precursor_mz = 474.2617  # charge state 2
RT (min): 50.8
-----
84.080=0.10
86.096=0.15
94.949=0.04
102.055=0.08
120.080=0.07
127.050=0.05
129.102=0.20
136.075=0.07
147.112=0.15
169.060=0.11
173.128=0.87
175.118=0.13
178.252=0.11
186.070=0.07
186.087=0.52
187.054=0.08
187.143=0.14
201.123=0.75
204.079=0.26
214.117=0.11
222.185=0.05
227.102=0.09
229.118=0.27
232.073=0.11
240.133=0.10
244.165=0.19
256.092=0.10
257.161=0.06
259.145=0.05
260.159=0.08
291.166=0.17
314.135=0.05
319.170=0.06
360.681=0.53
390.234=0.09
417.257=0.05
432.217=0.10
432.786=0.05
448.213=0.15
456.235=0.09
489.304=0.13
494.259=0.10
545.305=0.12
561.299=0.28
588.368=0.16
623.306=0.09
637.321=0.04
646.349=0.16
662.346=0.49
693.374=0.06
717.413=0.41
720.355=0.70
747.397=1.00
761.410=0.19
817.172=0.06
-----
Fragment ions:
175.118  y1
432.217  y3
545.305  y4
646.349  y5
747.397  y6
201.123  b2
173.128  a2
86.096  immonium L/I
102.055  immonium E
Interpretation: TVTTLQER, 99%
Modified residues: none
Molecular formula: C39H70N12O15
Mass error: +0.5 ppm
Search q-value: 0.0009
Precursor neutral mass: 946.509 Da
Probable co-eluting peptide: ANVTIEGSR/2 at m/z 473.75, with b2 186.087, y3 319.170, y4 448.213, y5 561.299, y6 662.346, y7 761.410

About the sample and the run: Recorded for this sample: organism: Saccharomyces cerevisiae. Digest: trypsin. Spectra were acquired by HCD fragmentation.